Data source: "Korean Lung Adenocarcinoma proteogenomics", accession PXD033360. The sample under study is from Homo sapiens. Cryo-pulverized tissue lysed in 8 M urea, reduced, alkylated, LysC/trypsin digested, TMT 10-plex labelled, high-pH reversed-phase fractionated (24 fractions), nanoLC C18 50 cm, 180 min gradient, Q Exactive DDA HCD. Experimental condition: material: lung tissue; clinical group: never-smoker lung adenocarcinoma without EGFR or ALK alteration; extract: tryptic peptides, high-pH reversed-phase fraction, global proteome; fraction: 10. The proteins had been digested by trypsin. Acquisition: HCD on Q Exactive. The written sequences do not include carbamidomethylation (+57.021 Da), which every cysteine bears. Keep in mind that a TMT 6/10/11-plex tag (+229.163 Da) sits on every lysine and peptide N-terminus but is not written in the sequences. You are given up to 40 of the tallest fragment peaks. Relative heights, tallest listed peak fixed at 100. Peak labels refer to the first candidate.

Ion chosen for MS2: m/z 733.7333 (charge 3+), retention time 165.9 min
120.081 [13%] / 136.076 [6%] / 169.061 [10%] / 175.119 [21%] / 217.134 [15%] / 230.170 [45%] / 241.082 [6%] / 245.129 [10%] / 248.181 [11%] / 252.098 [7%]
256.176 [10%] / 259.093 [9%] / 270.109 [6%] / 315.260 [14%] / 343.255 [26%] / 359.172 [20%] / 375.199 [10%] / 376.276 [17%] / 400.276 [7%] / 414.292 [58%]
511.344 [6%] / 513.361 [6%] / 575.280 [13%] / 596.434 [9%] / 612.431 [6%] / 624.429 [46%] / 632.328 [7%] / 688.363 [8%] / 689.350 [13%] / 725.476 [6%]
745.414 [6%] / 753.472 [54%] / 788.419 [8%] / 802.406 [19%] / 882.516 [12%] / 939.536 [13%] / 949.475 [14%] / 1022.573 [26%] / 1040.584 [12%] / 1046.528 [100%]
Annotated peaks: y1 +R at 175.119, y3 +AQ[+0.9840] at 375.199, y5 +AE at 575.280, y6 +L at 688.363, y7 +N at 802.406, y8 +F at 949.475, y9 +P at 1046.528, b1 +I at 343.255, b2 +A at 414.292, b3 +P at 511.344, b4 +L at 624.429, b5 +E at 753.472, b6 +E at 882.516, b7 +G at 939.536, b8 +T at 1040.584, b8-18 at 1022.573, a1 at 315.260, a4 at 596.434, a5 at 725.476, PF-28 internal at 217.134, EE-18 internal at 241.082, PF internal at 245.129, EE internal at 259.093, PFN internal at 359.172, immonium F at 120.081, whole tag at 230.170
Match: IAPLEEGTLPFNLAEAQ[+0.9840]R - confident
Modifications: deamidation on Q17 | Elemental formula: C96[13C]4H160N23[15N]O31 | Cleavages seen: 15 of 17 | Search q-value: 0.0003 | Precursor neutral mass: 2198.178 Da